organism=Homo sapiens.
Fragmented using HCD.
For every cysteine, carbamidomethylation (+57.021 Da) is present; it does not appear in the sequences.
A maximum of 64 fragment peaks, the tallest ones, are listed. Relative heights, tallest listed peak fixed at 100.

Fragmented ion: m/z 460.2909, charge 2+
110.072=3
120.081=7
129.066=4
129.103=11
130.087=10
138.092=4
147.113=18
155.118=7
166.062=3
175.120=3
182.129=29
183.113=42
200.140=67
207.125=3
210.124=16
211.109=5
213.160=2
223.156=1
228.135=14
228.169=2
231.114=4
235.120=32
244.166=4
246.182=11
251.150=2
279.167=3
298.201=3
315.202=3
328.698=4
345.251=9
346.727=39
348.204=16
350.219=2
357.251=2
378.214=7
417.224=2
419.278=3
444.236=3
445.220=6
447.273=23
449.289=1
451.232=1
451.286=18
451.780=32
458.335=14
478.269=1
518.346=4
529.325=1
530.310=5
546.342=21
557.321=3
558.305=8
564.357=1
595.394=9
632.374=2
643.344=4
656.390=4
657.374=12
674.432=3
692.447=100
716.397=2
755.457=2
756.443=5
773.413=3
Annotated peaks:
147.11 y1 +K
246.18 y2 +V
345.25 y3 +V
458.34 y4 +I
595.39 y5 +H
298.20 y5(2+)
692.45 y6 +P
346.73 y6(2+)
228.14 b2 +QV
129.10 y1-18
130.09 y1-17
210.12 b2-18
211.11 b2-17
444.24 b4-18
445.22 b4-17
557.32 b5-18
558.31 b5-17
279.17 b5-18(2+)
656.39 b6-18
657.37 b6-17
328.70 b6-18(2+)
755.46 b7-18
756.44 b7-17
200.14 a2
451.29 p-18(2+)
451.78 p-17(2+)
207.13 int(PH-28)
213.16 int(IV)
223.16 int(HI-28)
235.12 int(PH)
251.15 int(HI)
348.20 int(PHI)
350.22 int(HIV)
447.27 int(VPHI)
449.29 int(HIVV)
546.34 int(PHIVV)
110.07 immonium H
Assignment: QVPHIVVK (99%)
Modifications: none
Chemical formula: C43H74N12O10
Precursor mass error: +2.3 ppm
Matched intensity: 78%
Protein match: Mediator of RNA polymerase II transcription subunit 17 (MED17, Q9NVC6)
Location: 321-328
Organism: Homo sapiens